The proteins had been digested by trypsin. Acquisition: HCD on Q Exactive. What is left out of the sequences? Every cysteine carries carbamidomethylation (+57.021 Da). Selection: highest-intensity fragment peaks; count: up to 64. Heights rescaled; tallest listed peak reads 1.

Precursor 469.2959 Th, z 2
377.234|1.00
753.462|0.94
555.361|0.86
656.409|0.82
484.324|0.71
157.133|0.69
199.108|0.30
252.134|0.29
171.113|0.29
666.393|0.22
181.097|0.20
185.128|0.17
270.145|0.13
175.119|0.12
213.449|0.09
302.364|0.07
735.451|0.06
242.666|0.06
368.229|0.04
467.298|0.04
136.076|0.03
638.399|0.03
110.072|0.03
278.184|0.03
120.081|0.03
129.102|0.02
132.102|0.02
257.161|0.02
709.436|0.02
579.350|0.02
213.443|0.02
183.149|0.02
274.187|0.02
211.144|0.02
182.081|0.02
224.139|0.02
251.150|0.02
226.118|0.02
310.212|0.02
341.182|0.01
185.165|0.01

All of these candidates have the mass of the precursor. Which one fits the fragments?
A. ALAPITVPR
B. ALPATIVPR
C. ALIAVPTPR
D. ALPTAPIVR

ALPTAPIVR, option D. The counts of b and y ions that match are 4 for A, 7 for B, 4 for C and 10 for D.

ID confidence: 99%
Interpreted peaks: y7++ = 377.234 | y7 = 753.462 | y5 = 555.361 | y6 = 656.409 | y4 = 484.324 | a2 = 157.133 | internal-PT = 199.108 | internal-PTA-H2O = 252.134 | internal-PT-CO = 171.113 | internal-PT-H2O = 181.097 | b2 = 185.128 | internal-PTA = 270.145 | y1 = 175.119 | y7-H2O = 735.451 | y4++ = 242.666 | y7-H2O++ = 368.229 | y4-NH3 = 467.298 | y6-H2O = 638.399 | y5++ = 278.184 | y2-NH3 = 257.161 | internal-PTAPIV = 579.350 | internal-LP-CO = 183.149 | y2 = 274.187 | internal-LP = 211.144 | internal-PIV = 310.212